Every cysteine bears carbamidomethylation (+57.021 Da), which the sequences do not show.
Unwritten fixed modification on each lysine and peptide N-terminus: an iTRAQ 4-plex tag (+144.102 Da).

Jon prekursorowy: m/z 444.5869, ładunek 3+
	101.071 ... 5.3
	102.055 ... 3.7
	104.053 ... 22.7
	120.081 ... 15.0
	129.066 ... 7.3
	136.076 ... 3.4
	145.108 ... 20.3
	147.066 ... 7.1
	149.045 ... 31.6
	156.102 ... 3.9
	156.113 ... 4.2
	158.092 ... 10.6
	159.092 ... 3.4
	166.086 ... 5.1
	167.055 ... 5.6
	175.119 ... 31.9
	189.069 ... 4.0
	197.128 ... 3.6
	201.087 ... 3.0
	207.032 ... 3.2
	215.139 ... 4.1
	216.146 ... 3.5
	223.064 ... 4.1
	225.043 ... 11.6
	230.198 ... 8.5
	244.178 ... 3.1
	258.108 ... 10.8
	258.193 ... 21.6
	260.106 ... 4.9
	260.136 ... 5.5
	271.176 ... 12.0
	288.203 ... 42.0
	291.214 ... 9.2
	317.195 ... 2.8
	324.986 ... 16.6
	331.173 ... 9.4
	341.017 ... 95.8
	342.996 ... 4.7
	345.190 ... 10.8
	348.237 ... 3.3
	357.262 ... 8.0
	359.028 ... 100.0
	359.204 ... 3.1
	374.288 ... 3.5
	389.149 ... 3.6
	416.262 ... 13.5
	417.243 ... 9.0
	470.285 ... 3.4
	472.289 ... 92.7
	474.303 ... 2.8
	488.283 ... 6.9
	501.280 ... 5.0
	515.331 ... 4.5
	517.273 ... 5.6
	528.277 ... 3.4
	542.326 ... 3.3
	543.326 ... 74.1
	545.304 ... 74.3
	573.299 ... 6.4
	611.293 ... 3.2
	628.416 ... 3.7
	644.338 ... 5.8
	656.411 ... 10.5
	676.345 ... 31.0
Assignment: LVDALMGAEIR [99%]
Elemental formula: C55[13C]3H102N15[15N]O17S | Mass error: -0.9 ppm | Matched intensity: 55% | Protein's organism: Mus musculus | Order not shown by the fragments: none
Fragment matches: [(175.119, "y1"), (288.203, "y2"), (417.243, "y3"), (488.283, "y4"), (545.304, "y5"), (676.345, "y6"), (258.193, "b1"), (357.262, "b2"), (472.289, "b3"), (543.326, "b4"), (656.411, "b5"), (158.092, "y1-NH3"), (271.176, "y2-NH3"), (528.277, "y5-NH3"), (230.198, "a1"), (515.331, "a4"), (628.416, "a5"), (101.071, "int. GA-CO"), (129.066, "int. GA"), (189.069, "int. MG"), (201.087, "int. AE"), (258.108, "int. GAE"), (260.106, "int. MGA"), (389.149, "int. MGAE"), (102.055, "imm E"), (104.053, "imm M"), (145.108, "tag ion")]

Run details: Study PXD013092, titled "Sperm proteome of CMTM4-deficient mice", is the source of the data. The sample is from Mus musculus. Recorded for this sample: material: sperm; itraq mix: Cmtm4 knockout and wild type. The digesting enzyme was trypsin. MS/MS acquired on Q Exactive.